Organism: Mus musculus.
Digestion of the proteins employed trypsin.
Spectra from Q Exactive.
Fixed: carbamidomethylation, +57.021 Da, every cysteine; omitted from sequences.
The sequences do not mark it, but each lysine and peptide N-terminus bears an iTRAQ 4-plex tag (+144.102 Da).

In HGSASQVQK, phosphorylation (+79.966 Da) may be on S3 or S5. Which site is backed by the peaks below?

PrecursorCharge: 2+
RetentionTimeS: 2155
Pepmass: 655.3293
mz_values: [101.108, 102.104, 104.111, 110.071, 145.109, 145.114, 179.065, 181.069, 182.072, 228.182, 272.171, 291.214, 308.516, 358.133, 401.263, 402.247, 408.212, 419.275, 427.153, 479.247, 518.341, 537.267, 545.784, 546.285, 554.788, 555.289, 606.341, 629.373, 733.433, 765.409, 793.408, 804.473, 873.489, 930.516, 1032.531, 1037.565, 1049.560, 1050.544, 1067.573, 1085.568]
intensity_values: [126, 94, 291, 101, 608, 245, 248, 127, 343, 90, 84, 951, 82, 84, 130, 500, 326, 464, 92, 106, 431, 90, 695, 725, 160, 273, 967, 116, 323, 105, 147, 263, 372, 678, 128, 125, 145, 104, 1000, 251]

It sits on S3: HGS[Phospho]ASQVQK. Looking at y5 at 733.433 and y6 at 804.473, the match is with S3, not with S5.

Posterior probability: 0.99
Fragment annotation:
* 110.071 = imm(H)
* 145.109 = tag ion
* 291.214 = y1
* 401.263 = y2-H2O
* 402.247 = y2-NH3
* 408.212 = b3-H3PO4
* 419.275 = y2
* 479.247 = b4-H3PO4
* 518.341 = y3
* 606.341 = precursor-H3PO4^2
* 629.373 = y4-NH3
* 733.433 = y5
* 793.408 = b7-H3PO4
* 804.473 = y6
* 873.489 = y7-H3PO4
* 930.516 = y8-H3PO4